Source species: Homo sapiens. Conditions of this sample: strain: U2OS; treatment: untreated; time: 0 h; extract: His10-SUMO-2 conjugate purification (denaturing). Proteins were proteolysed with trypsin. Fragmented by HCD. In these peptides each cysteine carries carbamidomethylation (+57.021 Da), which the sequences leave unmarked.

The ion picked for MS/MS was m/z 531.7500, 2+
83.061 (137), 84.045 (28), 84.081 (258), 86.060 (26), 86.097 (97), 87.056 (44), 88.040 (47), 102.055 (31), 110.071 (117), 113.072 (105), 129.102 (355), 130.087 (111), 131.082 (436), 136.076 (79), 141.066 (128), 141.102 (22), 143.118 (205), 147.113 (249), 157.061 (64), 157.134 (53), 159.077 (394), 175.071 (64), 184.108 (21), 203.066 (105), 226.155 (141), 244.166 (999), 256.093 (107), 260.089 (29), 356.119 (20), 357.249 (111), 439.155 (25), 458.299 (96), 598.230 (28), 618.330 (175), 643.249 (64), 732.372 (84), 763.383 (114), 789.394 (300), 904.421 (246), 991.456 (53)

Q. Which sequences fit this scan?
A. ASDGNCTLPK
Posterior probability: 0.99
Other candidates: none

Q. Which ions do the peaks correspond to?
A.
K-NH3 immonium: 84.08
L/I immonium: 86.10
N immonium: 87.06
D immonium: 88.04
y1-H2O: 129.10
y1-NH3: 130.09
a2: 131.08
b2-H2O: 141.07
y1: 147.11
b2: 159.08
int SD-CO: 175.07
int SD: 203.07
y2-H2O: 226.16
y2: 244.17
b3-H2O: 256.09
int SDG: 260.09
y3: 357.25
y4: 458.30
y5: 618.33
y6: 732.37
y7: 789.39
y8: 904.42
y9: 991.46

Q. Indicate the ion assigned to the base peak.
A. You are looking at y2 at m/z 244.166, which corresponds to the last 2 residues (PK), charge 1+.

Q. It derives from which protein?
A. DNA endonuclease RBBP8 (RBBP8, Q99708), residues 538 to 547.